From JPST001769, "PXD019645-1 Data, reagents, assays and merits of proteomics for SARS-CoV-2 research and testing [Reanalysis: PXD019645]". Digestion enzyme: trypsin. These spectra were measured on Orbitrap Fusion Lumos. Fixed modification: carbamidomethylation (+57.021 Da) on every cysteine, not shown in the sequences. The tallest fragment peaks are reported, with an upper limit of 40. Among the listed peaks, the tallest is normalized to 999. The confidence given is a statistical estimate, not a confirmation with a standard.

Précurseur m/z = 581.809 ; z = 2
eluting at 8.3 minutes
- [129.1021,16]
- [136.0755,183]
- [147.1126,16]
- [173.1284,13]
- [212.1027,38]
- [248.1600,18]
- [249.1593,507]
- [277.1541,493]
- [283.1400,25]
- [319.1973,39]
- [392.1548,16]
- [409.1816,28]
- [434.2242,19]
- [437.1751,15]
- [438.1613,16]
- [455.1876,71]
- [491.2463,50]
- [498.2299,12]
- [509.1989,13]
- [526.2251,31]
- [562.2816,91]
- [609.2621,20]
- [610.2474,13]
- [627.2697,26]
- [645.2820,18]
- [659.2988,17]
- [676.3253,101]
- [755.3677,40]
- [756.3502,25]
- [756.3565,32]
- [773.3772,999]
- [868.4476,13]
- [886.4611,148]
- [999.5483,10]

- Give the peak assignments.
  y1-H2O 129.1021; imm Y 136.0755; y1 147.1126; internal PN 212.1027; y2 248.1600; a2 249.1593; b2 277.1541; internal PNA 283.1400; y3 319.1973; y4 434.2242; internal PNAGD 455.1876; y5 491.2463; internal PNAGDA 526.2251; y6 562.2816; y7-NH3 659.2988; y7 676.3253; y8-H2O 755.3677; y8-NH3 756.3502; y8 773.3772; y9-H2O 868.4476; y9 886.4611; y10 999.5483

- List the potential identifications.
  YLIPNAGDATK [almost certain]

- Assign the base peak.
  The ion observed at m/z 773.3772 is y8. It represents the last 8 residues (PNAGDATK), charge 1+.